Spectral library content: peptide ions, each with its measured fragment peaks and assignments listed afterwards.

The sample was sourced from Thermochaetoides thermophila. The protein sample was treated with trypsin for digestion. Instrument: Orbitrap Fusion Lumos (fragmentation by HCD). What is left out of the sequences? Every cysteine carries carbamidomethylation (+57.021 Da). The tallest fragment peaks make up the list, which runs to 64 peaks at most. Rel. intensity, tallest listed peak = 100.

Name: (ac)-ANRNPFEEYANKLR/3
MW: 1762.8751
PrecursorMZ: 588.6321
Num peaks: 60
185.164 3
199.108 3
217.082 3
217.133 6
244.094 3
245.993 3
249.624 6 b4 2+
259.092 6 internal-EE
265.673 4 y4 2+
282.845 3
288.203 9 y2
298.151 20 b5 2+
301.193 4 y5 2+
312.445 3
316.186 6
349.173 4
349.675 4
357.688 10
357.865 3
371.684 7 b6 2+
382.724 11 y6 2+
384.199 8 b3
416.297 5 y3
430.229 7
436.206 6 b7 2+
438.240 4 y7-H2O 2+
438.740 5 y7-H2O 2+ 13C
443.031 3
470.248 6 a4
481.216 5 b4-NH3
491.854 3
498.241 100 b4
500.729 4 b8 2+
511.767 4 y8 2+
530.341 26 y4
576.803 4
582.958 11 prec-NH3 3+
601.378 47 y5
633.826 7 y10 2+
645.257 4
657.375 5
711.877 5
714.369 4 a6
742.362 30 b6
747.414 4 y6-NH3
758.362 4
764.440 36 y6
817.414 7 y13-NH3 2+
825.919 5 y13 2+
843.409 4 a7
871.405 31 b7
893.484 39 y7
965.491 6
972.448 4 a8
1000.448 43 b8
1004.516 12 y8-H2O
1005.502 5 y8-NH3
1022.526 42 y8
1163.507 4 b9
1169.601 4 y9
Confidence: near certain, 99%

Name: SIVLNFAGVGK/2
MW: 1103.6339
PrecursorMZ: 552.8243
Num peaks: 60
185.165 18 internal-IV-CO
186.124 2 y2-H2O
201.123 76 b2
204.134 14 y2
213.160 10 internal-IV
228.134 3 internal-LN
234.124 2 internal-NF-CO
255.171 5
262.119 3 internal-NF
276.135 1 internal-FAG
282.181 2 b3-H2O
300.192 32 b3
303.203 6 y3
327.203 5 internal-VLN
333.156 3 internal-NFA
347.208 2
360.224 21 y4
373.151 1
375.203 4 internal-LNF
390.178 5 internal-NFAG
403.232 1 y8 2+
413.276 2 b4
431.261 17 y5
432.224 1
444.224 1
446.240 1 internal-LNFA
446.277 1
452.766 2 y9 2+
458.240 1
461.251 3
472.219 3
474.271 2 internal-VLNF
486.235 2
489.246 5
500.287 1
503.261 2
545.309 1
557.309 3
571.288 1
574.335 3
578.330 21 y6
585.303 6
588.314 1
602.330 6
656.376 2 b6-H2O
659.352 1
673.403 1
674.369 1
675.346 6 y7-NH3
684.372 5
692.372 73 y7
701.398 3
703.341 2
787.446 2
788.431 3 y8-NH3
805.456 86 y8
816.425 3
886.514 2
887.501 3 y9-NH3
904.524 100 y9
Confidence: near certain, 99%